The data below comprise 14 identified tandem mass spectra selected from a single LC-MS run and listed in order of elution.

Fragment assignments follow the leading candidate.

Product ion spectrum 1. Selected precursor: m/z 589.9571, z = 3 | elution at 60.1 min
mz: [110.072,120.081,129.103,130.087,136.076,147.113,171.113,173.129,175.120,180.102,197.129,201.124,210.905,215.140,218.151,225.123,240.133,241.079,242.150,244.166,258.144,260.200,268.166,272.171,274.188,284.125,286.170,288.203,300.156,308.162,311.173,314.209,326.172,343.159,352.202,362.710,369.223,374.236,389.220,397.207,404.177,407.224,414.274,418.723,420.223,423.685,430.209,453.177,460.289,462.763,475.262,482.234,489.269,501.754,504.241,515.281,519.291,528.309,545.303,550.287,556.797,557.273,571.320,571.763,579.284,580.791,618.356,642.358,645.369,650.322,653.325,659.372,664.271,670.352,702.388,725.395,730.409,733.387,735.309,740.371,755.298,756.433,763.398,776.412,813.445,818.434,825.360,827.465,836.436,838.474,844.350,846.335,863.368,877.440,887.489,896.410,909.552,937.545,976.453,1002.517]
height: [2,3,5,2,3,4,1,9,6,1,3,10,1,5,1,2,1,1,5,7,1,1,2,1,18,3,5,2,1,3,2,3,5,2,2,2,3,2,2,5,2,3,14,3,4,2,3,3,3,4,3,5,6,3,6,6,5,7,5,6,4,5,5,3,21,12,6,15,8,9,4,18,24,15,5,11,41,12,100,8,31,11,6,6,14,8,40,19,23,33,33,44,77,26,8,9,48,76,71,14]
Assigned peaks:
147.113,y1
218.151,y2
414.274,y4
756.433,y7
827.465,y8
462.763,y9++
844.350,b7
129.103,y1-H2O
130.087,y1-NH3
201.124,y2-NH3
755.298,b6-H2O
110.072,imm(H)
136.076,imm(Y)
Suggested sequence: EYVHEDAPADLNPVAK
Confidence: 0.90
Probable co-eluting peptide: SLLQAC(cam)DDVR [z=2] - y1 175.120, y2 274.188, b3 314.209, y4 504.241, y5 664.271, y6 735.309, y7 863.368, y8 976.453

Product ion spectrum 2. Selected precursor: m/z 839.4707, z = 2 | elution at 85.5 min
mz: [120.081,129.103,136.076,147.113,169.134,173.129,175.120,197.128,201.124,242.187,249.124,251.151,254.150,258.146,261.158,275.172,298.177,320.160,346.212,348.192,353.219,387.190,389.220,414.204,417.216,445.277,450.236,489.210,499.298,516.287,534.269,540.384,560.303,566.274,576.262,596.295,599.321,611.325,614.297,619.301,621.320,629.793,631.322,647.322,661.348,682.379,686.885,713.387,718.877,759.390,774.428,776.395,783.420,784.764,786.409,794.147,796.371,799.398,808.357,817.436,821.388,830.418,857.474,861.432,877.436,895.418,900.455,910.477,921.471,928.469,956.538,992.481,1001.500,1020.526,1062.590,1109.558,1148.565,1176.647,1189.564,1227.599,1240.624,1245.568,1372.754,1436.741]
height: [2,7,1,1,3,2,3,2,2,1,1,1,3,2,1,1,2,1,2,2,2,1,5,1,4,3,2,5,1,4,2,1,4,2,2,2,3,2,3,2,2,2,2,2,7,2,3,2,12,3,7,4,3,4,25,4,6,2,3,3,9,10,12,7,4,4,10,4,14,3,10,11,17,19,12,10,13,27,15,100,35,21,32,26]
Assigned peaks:
147.113,y1
275.172,y2
346.212,y3
445.277,y4
560.303,y5
661.348,y6
774.428,y7
921.471,y8
1240.624,y11
1436.741,y13
718.877,y13++
242.187,b2
129.103,y1-H2O
258.146,y2-NH3
857.474,y8-CH4SO
956.538,y9-CH4SO
1372.754,y13-CH4SO
254.150,internal PVG
320.160,internal VGY
387.190,internal TDVA
417.216,internal PVGY
136.076,imm(Y)
Suggested sequence: IKPVGYVM(ox)ITDVAQK
Confidence: 0.99

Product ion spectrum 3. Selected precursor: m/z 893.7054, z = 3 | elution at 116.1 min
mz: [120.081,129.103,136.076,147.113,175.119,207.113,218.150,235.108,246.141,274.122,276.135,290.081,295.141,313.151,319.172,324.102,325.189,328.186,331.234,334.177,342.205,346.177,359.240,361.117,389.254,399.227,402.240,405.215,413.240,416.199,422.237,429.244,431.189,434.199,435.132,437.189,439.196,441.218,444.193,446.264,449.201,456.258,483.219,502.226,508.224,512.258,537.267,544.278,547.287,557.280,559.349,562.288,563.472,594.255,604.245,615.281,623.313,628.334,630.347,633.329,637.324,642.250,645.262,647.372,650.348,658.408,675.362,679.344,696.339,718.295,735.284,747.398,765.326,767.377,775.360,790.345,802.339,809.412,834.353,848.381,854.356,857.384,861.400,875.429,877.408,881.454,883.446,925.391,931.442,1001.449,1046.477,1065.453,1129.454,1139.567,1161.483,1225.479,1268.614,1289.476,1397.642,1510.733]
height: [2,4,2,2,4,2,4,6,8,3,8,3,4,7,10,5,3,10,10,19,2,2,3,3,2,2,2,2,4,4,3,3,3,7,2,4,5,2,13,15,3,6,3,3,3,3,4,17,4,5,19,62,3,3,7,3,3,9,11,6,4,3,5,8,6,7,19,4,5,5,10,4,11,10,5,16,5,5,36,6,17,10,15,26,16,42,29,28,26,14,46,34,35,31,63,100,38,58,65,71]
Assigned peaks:
175.119,y1
319.172,y3
434.199,y4
547.287,y5
854.356,y7
925.391,y8
1129.454,y10
1289.476,y11
735.284,b7
834.353,b8
416.199,y4-H2O
1065.453,y10-CH4SO
1225.479,y11-CH4SO
Suggested sequence: VMC(cam)EASGVPTNMIC(cam)GM(ox)AC(cam)M(ox)LDSGR
Confidence: 0.90

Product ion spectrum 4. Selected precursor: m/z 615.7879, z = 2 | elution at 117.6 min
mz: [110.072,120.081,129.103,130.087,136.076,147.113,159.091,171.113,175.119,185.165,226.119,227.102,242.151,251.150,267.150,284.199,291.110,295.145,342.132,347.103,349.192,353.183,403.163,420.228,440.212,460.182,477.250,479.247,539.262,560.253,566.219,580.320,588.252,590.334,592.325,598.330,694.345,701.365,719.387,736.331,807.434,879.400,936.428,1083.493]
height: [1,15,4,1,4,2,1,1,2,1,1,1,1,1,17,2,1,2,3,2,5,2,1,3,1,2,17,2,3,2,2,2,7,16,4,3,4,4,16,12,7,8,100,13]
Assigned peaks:
147.113,y1
349.192,y3
420.228,y4
477.250,y5
590.334,y6
879.400,y8
440.212,y8++
936.428,y9
1083.493,y10
295.145,b2
129.103,y1-H2O
130.087,y1-NH3
701.365,y7-H2O
267.150,a2
171.113,internal LG
242.151,internal LGA
347.103,internal GC(cam)E
403.163,internal C(cam)EL
120.081,imm(F)
Suggested sequence: FFGC(cam)ELGAMAK
Confidence: 0.99

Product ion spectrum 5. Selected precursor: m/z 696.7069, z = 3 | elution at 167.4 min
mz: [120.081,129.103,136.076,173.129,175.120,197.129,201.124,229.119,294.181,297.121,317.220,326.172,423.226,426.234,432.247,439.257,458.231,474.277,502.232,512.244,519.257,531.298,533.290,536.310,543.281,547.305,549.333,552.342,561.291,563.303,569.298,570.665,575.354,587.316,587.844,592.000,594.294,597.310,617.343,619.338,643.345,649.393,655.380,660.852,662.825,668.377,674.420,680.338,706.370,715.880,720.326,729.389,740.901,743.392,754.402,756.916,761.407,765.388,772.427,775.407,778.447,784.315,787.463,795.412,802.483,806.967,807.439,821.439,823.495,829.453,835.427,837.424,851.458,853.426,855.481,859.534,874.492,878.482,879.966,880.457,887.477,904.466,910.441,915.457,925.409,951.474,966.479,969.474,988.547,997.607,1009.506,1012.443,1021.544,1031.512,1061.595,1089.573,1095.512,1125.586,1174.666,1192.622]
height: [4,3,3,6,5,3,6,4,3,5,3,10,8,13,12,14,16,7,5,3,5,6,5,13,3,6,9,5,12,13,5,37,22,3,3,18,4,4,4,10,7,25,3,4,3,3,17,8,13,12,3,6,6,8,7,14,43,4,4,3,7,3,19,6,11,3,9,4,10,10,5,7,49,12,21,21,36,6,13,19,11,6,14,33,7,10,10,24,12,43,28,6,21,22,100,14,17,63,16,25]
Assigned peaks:
175.120,y1
915.457,y7
458.231,y7++
1125.586,y9
563.303,y9++
740.901,y12++
887.477,y15++
592.000,y15+++
617.343,y5-CH4SO
754.402,y6-CH4SO
851.458,y7-CH4SO
426.234,y7-CH4SO++
1061.595,y9-CH4SO
531.298,y9-CH4SO++
878.482,y15-H2O++
297.121,b3-H2O
720.326,b7-NH3
Suggested sequence: EANPPVEILPLPHM(ox)M(ox)VLR
Confidence: 0.90

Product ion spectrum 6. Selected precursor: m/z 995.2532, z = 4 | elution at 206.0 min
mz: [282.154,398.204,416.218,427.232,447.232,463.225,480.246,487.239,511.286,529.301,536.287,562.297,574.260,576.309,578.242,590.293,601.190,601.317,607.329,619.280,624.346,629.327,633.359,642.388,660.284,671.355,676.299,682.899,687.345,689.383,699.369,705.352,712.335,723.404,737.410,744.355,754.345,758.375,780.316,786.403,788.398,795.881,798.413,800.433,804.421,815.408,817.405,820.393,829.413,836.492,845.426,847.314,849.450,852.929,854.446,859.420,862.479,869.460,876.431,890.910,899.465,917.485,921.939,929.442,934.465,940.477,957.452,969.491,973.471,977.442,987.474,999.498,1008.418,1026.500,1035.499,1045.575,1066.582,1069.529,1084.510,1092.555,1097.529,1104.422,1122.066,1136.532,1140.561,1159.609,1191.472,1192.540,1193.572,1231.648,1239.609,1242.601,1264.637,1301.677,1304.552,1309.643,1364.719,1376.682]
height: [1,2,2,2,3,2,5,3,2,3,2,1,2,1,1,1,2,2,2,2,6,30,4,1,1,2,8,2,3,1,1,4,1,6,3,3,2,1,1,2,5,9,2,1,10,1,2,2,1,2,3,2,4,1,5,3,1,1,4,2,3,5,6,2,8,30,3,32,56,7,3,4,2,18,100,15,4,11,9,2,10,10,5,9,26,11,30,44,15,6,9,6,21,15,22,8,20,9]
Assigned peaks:
629.327,y5
744.355,y6
940.477,y8
1069.529,y9
1140.561,y10
1239.609,y11
1376.682,y12
969.491,y17++
1084.510,y19++
1192.540,y21++
416.218,b4
529.301,b5
642.388,b6
633.359,b12++
682.899,b13++
1301.677,b24++
398.204,b4-H2O
511.286,b5-H2O
624.346,b12-H2O++
562.297,internal PHVEV
Suggested sequence: SLSQILPKPTEAVMVSEDDPHVEVHVAEPVDPDELR
Confidence: 0.90
Probable co-eluting peptide: LIVESFDLPPSPTPQTAGYPSLGGDSGAGR [z=3] - y5 447.232, y7 619.280, y8 676.299, b7 804.421, y11 973.471, y12 1136.532

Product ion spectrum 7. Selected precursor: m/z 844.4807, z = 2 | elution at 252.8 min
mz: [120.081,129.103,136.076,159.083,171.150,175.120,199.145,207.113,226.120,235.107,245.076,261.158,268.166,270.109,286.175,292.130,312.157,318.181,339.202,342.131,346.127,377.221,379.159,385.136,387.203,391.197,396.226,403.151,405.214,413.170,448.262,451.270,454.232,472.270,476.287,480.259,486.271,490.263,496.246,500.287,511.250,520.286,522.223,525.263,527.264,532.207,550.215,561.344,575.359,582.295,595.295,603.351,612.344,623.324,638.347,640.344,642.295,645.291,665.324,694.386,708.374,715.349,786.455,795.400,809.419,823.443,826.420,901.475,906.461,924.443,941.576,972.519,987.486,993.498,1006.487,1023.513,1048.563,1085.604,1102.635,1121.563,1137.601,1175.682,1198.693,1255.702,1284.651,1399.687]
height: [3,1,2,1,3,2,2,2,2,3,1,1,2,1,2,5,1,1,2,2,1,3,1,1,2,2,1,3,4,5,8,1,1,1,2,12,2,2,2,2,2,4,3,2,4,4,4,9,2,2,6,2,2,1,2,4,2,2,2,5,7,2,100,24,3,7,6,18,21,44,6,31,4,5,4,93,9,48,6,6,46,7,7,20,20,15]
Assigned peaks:
448.262,y4
561.344,y5
786.455,y7
901.475,y8
972.519,y9
1085.604,y10
1198.693,y11
1255.702,y12
199.145,b2
286.175,b3
490.263,b5
603.351,b6
129.103,y1-H2O
268.166,b3-H2O
171.150,a2
575.359,a6
292.130,internal SFG
318.181,internal FGI
339.202,internal PQL
391.197,internal VSFG
396.226,internal PQLG
405.214,internal SFGI
454.232,internal DPQL
527.264,internal PQLGM
120.081,imm(F)
Suggested sequence: VVSFGIIADPQLGMLK
Confidence: 0.99

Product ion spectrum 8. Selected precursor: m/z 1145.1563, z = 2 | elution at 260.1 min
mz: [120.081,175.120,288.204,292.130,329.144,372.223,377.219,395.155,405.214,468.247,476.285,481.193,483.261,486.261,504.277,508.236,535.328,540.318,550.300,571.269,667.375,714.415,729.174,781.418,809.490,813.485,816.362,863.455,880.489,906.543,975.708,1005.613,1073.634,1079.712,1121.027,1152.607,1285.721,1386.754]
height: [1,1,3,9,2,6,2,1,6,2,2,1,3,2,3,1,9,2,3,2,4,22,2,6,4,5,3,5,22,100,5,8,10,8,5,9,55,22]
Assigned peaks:
372.223,y4
809.490,y8
906.543,y9
1005.613,y10
292.130,b3
405.214,b4
483.261,y5-NH3
377.219,a4
535.328,internal PPVLQ
120.081,imm(F)
Suggested sequence: SGFLVPVGGGSIVNVPPVLQPAGK
Confidence: 0.90

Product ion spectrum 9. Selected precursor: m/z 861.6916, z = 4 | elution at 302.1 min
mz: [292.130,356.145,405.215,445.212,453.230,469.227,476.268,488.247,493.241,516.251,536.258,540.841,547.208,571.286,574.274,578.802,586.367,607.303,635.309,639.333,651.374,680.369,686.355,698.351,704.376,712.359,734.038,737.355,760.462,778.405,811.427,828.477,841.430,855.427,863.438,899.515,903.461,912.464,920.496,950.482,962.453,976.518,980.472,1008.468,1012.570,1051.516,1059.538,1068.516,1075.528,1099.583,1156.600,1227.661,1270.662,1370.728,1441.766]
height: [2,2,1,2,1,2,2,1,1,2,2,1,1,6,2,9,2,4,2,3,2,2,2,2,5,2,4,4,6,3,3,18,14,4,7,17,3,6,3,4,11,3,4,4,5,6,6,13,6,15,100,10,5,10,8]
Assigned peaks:
476.268,y4
704.376,y6
841.430,y7
912.464,y8
1059.538,y9
1156.600,y10
578.802,y10++
1370.728,y12
1441.766,y13
778.405,y14++
1051.516,y19++
292.130,b3
405.215,b4
607.303,b6
962.453,b9
1075.528,b10
574.274,y5-NH3
488.247,b5-H2O
686.355,b7-H2O
356.145,internal PEE
445.212,internal PSLM(ox)
469.227,internal PEEI
516.251,internal PSLM(ox)A
639.333,internal PEEIVA
Suggested sequence: AYGLTTPEEIVAPSLM(ox)AQNATLPFAHIDMLGR
Confidence: 0.90

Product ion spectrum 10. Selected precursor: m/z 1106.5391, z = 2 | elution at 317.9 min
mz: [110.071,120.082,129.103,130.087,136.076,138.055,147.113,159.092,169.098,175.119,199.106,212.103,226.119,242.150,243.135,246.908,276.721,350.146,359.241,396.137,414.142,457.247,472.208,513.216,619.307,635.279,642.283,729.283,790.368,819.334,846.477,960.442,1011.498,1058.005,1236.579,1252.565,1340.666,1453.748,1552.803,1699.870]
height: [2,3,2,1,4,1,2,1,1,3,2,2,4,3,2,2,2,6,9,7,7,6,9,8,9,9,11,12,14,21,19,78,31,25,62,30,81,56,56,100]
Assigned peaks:
175.119,y1
359.241,y3
1011.498,y9
1340.666,y12
1453.748,y13
1552.803,y14
1699.870,y15
414.142,b3
513.216,b4
457.247,y4-NH3
350.146,b3-CH4SO
396.137,b3-H2O
110.071,imm(H)
120.082,imm(F)
136.076,imm(Y)
Suggested sequence: EM(ox)HVFVILTDMTAYADALR
Confidence: 0.90

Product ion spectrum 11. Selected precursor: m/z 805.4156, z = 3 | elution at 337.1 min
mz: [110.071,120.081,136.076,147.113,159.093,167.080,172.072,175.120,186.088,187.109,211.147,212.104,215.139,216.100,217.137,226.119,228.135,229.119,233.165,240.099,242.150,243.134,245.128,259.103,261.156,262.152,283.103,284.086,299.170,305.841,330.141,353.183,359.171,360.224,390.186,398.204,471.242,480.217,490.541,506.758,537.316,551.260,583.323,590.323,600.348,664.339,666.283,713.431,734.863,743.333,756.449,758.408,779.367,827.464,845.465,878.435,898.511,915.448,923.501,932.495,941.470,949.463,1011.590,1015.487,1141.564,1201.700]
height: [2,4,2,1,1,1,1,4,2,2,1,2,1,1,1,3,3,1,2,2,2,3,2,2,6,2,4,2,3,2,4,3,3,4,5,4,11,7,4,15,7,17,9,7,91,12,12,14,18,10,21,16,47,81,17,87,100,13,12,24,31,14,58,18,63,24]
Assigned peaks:
175.120,y1
600.348,y5
713.431,y6
827.464,y7
898.511,y8
1011.590,y9
228.135,b2
941.470,b8
1141.564,b10
583.323,y5-NH3
186.088,internal AN
226.119,internal PQ
242.150,internal QI
299.170,internal LAN
Suggested sequence: NLLM(ox)DPQIAEMMLANIPSLQR
Confidence: 0.90

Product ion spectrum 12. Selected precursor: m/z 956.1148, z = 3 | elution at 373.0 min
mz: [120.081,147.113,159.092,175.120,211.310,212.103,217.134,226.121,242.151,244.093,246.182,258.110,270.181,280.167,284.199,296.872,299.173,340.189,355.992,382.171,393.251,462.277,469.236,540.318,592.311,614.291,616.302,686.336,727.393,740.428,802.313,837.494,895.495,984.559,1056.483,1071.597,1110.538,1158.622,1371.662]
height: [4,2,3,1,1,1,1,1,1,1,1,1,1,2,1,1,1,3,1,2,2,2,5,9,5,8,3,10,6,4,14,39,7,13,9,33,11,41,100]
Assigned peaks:
147.113,y1
246.182,y2
393.251,y3
540.318,y4
837.494,y7
984.559,y8
1071.597,y9
1158.622,y10
802.313,b8-H2O
244.093,internal NE
340.189,internal PLE
592.311,internal PSIFF
616.302,internal PLEEF
120.081,imm(F)
159.092,imm(W)
Suggested sequence: MDGTANETPLEEFSWSSFPSIFFVK
Confidence: 0.90

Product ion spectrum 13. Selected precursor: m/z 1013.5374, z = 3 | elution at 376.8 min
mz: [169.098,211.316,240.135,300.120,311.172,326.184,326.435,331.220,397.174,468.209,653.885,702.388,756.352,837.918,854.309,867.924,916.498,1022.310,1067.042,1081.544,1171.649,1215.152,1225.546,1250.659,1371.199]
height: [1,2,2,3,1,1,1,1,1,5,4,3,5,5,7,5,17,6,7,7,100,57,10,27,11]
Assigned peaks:
331.220,y2
653.885,y11++
916.498,y16++
1171.649,y22++
1215.152,y23++
1250.659,y24++
300.120,b3
397.174,b4
468.209,b5
702.388,y12-H2O++
169.098,internal AP
240.135,internal APA
311.172,internal APAA
Suggested sequence: (ac)-ADAPAAASPSAAALPAELDALLHALELDRR
Confidence: 0.90

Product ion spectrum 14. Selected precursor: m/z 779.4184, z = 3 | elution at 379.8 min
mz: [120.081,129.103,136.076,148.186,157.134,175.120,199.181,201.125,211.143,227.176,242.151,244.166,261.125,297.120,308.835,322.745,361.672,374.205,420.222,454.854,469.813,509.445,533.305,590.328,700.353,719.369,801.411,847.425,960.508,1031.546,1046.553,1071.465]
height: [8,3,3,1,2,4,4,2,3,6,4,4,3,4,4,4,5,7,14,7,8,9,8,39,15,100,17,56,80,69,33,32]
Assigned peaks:
175.120,y1
420.222,y4
533.305,y5
590.328,y6
719.369,y7
847.425,y8
960.508,y9
1031.546,y10
227.176,b2
199.181,a2
201.125,internal IS
242.151,internal LQ
261.125,internal PY
374.205,internal PYL
120.081,imm(F)
136.076,imm(Y)
Suggested sequence: LLMPYLNEAIFALQEGISSAR
Confidence: 0.90

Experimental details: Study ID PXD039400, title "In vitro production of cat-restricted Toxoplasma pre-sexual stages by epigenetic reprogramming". Species listed for the study: Homo sapiens and Toxoplasma gondii RH. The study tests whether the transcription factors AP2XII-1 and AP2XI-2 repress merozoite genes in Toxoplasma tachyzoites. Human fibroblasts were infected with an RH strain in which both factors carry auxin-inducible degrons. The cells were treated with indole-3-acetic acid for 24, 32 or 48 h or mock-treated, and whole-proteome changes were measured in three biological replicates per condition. Sample details: strain: RH AP2XII-1 mAID / AP2XI-2 mAID; material: infected human foreskin fibroblast cells; genotype: AP2XII-1 and AP2XI-2 conditional double knockdown (auxin-inducible degron); treatment: indole-3-acetic acid (AP2 depletion); time: 48 h; medium: DMEM with 10% fetal bovine serum. Digested with trypsin. The instrument used was Q Exactive HF.